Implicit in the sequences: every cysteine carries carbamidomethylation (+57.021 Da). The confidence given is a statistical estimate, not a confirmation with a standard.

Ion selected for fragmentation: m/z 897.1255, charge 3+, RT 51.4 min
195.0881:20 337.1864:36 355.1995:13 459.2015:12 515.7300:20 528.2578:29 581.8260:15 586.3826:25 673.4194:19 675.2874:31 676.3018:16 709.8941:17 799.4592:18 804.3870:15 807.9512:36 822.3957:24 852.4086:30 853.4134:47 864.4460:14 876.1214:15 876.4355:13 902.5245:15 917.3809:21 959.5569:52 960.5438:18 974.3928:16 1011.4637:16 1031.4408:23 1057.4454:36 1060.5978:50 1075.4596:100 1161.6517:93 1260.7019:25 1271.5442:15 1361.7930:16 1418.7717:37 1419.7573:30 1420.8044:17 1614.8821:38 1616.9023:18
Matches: {"HGYAVM[+15.9949]QNGTPVGTVTTGTQSPTLKK": 0.99}
Calculated mass: 2688.3541 Da
Matched intensity: 64%
Bonds covered: 14 of 25
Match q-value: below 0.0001
Neutral mass: 2688.355 Da
Order not shown by the fragments: H1-G2, Y3-V5, Q7-N8, P11-V12, G13-T14, T19-Q20, P22-K26
Explained peaks:
- b2, 195.0881
- b8^2+, 459.2015
- b5, 528.2578
- y5, 586.3826
- y6, 673.4194
- b6, 675.2874
- y14^2+, 709.8941
- y16-NH3^2+, 799.4592
- y16^2+, 807.9512
- y8, 902.5245
- b8, 917.3809
- y9, 959.5569
- b9, 974.3928
- b10-CH4SO, 1011.4637
- b10-H2O, 1057.4454
- y10, 1060.5978
- b10, 1075.4596
- y11, 1161.6517
- y12, 1260.7019
- y14, 1418.7717
- y16, 1614.8821

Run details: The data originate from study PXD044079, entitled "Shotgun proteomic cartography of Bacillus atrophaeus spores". The biological source of the sample is Bacillus atrophaeus ATCC 9372. Conditions of this sample: strain: ATCC 9372; material: spores; extract: SDS-PAGE single band, trypsin digest. The peptides come from proteins digested with trypsin. Instrument of acquisition: Q Exactive HF.